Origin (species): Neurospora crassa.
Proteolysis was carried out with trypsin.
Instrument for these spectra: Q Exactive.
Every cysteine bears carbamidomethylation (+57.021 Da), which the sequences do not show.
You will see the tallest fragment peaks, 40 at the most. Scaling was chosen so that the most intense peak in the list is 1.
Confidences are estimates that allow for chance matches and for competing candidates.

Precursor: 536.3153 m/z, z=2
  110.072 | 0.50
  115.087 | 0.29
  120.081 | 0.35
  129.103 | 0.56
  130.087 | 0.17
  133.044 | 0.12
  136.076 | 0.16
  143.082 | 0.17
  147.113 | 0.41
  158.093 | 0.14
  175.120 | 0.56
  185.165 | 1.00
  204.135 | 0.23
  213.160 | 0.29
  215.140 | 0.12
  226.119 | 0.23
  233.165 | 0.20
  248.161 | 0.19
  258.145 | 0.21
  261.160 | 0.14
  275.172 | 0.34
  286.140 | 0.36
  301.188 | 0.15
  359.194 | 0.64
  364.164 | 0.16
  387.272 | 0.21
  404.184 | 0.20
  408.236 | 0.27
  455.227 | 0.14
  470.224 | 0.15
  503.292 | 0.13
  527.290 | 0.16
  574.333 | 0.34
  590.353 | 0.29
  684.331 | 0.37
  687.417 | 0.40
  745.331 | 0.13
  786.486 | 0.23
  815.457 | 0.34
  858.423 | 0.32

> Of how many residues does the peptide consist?
Length: 10 residues.

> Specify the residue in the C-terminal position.
Lysine, i.e. K.

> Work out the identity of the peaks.
y1 147.113; y4 503.292; y5 574.333; y6 687.417; y7 786.486; b3 286.140; y1-H2O 129.103; y1-NH3 130.087; a3 258.145

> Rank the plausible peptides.
DGIVLAAERK
Match confidence: fairly confident
Other contenders: -

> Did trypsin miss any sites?
Cleavage did not occur after R9; the total is 1.

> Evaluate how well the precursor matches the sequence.
Calculated m/z: 536.3115; error: +7.1 ppm.

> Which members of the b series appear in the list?
b3.